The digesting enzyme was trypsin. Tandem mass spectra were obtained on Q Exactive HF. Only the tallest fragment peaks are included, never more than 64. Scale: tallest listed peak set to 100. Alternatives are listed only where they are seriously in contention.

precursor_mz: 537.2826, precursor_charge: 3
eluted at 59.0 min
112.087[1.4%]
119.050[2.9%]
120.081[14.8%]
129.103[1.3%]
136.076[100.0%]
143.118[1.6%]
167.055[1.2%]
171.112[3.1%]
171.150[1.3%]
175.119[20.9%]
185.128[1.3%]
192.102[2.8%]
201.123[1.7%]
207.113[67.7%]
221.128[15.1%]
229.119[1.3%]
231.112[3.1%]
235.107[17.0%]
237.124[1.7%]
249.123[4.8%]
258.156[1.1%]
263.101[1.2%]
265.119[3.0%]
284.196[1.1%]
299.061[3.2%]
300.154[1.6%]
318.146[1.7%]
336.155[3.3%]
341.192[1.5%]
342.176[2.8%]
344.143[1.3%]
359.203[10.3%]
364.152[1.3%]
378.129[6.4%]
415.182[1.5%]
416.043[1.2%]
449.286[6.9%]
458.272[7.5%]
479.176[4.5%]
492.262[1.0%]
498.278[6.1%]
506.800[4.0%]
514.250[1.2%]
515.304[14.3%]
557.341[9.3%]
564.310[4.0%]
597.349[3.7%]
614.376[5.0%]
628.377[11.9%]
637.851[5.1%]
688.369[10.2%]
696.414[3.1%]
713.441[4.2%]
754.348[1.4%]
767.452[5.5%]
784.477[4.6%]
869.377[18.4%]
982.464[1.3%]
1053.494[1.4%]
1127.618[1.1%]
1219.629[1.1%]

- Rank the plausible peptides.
  AYTFDDIAVVPSRR [99%]

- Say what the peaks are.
  m/z 112.087: immonium R-NH3
m/z 120.081: immonium F
m/z 136.076: immonium Y
m/z 143.118: AV-CO internal
m/z 171.112: AV internal
m/z 175.119: y1
m/z 185.128: IA internal
m/z 201.123: DI-CO internal
m/z 207.113: a2
m/z 221.128: TF-CO internal
m/z 229.119: DI internal
m/z 231.112: TF-H2O internal
m/z 235.107: b2
m/z 237.124: YT-CO internal
m/z 249.123: TF internal
m/z 258.156: y4(2+)
m/z 263.101: FD internal
m/z 265.119: YT internal
m/z 284.196: IAV internal
m/z 300.154: DIA internal
m/z 318.146: b3-H2O
m/z 336.155: b3
m/z 341.192: PSR internal
m/z 344.143: DDI internal
m/z 364.152: TFD internal
m/z 378.129: FDD internal
m/z 415.182: DDIA internal
m/z 449.286: y8(2+)
m/z 479.176: TFDD internal
m/z 498.278: y4-NH3
m/z 506.800: y9(2+)
m/z 515.304: y4
m/z 564.310: y10(2+)
m/z 597.349: y5-NH3
m/z 614.376: y5
m/z 637.851: y11(2+)
m/z 688.369: y12(2+)
m/z 696.414: y6-NH3
m/z 713.441: y6
m/z 767.452: y7-NH3
m/z 784.477: y7
m/z 1127.618: y10